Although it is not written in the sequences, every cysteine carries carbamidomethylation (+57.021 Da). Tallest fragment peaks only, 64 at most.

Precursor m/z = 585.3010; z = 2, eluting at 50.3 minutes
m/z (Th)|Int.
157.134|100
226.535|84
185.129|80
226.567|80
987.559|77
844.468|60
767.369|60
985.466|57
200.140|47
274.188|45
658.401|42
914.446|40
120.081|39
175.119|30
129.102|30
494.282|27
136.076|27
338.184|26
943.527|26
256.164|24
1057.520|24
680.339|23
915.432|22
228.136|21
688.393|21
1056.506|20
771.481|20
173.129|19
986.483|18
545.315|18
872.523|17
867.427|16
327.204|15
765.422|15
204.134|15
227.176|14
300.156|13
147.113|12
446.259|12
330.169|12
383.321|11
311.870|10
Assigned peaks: 157.134 a2, 185.129 b2, 767.369 y7, 985.466 y9, 274.188 y2, 914.446 y8, 120.081 immonium F, 175.119 y1, 136.076 immonium Y, 256.164 b3, 680.339 y6, 1056.506 y10
Proposed peptide: IAAFSYAGDVR (prob. 99%)
Calculated mass: 1168.5877 Da
Precursor mass error: -0.2 ppm
Matched intensity: 40%
Backbone bonds with an ion: 7 of 10
Neutral mass: 1168.587 Da
Order not shown by the fragments: Y6-D9

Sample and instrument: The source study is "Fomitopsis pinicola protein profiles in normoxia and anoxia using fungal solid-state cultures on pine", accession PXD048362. Sample: Fomitopsis pinicola. enzyme=trypsin. Acquisition was done on Orbitrap Exploris 480.